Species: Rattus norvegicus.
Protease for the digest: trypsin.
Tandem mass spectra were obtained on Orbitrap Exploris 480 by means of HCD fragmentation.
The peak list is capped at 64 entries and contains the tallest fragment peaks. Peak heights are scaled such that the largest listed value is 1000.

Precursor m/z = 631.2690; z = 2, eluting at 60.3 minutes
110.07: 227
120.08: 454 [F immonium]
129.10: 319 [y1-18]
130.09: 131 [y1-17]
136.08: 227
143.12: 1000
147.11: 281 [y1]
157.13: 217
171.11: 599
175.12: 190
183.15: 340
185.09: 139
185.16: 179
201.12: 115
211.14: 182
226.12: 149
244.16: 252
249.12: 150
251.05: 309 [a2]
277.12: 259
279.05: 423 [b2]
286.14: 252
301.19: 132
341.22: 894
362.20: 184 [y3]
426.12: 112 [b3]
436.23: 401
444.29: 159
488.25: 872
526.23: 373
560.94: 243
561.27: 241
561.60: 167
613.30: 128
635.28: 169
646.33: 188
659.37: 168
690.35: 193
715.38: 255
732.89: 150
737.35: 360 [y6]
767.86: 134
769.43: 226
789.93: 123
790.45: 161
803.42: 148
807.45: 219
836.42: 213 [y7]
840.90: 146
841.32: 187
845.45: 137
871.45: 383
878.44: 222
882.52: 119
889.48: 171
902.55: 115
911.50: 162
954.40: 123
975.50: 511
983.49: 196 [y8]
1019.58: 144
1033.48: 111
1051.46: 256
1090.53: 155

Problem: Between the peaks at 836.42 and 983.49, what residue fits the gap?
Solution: That is a gap of 147.07, so it matches phenylalanine (F) (residue mass 147.07).

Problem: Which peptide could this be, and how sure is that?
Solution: C(mmts)EFVM(ox)EVTNK [99%]

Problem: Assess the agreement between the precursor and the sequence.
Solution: m/z calculated: 631.2667. Resulting error: +3.6 ppm.

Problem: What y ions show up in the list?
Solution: y1, y3, y6, y7 and y8.

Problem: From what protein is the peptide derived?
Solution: UTP--glucose-1-phosphate uridylyltransferase (Ugp2, A0A9K3Y8H8), residues 276 to 285.